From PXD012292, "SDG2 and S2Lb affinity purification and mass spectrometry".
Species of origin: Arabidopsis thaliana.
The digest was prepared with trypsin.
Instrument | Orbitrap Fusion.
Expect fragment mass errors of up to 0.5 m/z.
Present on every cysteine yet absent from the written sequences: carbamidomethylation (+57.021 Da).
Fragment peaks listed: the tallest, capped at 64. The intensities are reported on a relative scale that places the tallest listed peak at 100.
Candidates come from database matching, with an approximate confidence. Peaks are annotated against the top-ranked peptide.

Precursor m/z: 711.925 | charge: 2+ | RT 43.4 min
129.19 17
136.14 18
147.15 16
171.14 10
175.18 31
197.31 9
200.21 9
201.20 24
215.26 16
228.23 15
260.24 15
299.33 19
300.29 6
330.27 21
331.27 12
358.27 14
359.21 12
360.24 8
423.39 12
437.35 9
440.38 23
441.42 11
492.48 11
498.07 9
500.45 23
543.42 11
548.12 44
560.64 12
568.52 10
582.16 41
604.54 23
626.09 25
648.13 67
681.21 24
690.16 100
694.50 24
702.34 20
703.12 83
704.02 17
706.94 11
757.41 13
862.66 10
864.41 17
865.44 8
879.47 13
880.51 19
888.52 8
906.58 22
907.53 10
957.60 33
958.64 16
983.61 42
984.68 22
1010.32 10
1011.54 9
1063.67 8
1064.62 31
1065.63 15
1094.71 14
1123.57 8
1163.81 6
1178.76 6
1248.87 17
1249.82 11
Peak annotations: 175.18: y1 +R, 543.42: y5, 757.41: y7 +LT, 983.61: y9 +PE, 492.48: y9²⁺, 171.14: b2 +VA, 440.38: b4 +LR, 880.51: b8, 1064.62: b10 +PS, 1248.87: b12 +LA, 228.23: y2-H2O, 423.39: b4-NH3, 862.66: b8-H2O, 703.12: parent-H2O²⁺, 984.68: y9 iso1, 1065.63: b10 iso1, 1249.82: b12 iso1
Best hit: VALRPELTPSLAR
Confidence: very high, 99%
Elemental formula: C63H111N19O18
Calculated mass: 1421.8354 Da
Bond coverage: 6 of 12
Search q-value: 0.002
Observed mass: 1421.835 Da